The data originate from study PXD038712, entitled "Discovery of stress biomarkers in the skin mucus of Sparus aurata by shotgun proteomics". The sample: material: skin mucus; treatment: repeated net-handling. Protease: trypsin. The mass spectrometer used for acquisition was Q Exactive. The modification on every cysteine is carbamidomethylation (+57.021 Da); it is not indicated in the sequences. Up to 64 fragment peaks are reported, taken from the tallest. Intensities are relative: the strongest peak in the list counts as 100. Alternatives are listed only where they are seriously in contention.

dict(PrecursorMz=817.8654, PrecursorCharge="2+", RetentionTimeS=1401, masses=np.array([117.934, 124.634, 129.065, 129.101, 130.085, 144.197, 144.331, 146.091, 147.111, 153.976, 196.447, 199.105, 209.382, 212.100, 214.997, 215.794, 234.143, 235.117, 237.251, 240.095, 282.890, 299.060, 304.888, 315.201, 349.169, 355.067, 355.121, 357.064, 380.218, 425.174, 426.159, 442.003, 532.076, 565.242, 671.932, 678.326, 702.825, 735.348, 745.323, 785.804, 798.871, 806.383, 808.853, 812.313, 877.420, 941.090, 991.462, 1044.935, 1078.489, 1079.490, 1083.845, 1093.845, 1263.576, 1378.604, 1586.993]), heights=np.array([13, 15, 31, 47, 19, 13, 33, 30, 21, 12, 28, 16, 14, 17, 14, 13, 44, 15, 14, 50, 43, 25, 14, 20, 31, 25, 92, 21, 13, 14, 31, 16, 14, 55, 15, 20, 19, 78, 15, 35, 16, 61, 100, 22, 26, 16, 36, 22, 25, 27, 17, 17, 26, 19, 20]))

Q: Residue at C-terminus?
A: Lysine, written K.

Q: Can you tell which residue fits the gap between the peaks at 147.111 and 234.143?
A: Subtraction gives 87.032, which matches the residue mass of serine (S) (87.032).

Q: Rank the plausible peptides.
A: QQDANSNAAGLTDDSK (very strong, 99%)

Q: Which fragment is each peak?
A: [(129.07, "int AG"), (129.10, "y1-H2O"), (130.09, "y1-NH3"), (147.11, "y1"), (234.14, "y2"), (240.10, "b2-NH3"), (349.17, "y3"), (355.12, "b3-NH3"), (425.17, "b4-H2O"), (426.16, "b4-NH3"), (565.24, "y5"), (678.33, "y6"), (735.35, "y7"), (745.32, "y15-NH3 2+"), (806.38, "y8"), (808.85, "parent-H2O 2+"), (812.31, "b8-NH3"), (877.42, "y9"), (991.46, "y10"), (1078.49, "y11"), (1079.49, "y11 13C"), (1263.58, "y13"), (1378.60, "y14")]

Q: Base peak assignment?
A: At m/z 808.853: parent-H2O 2+, corresponding to the whole peptide after loss of water.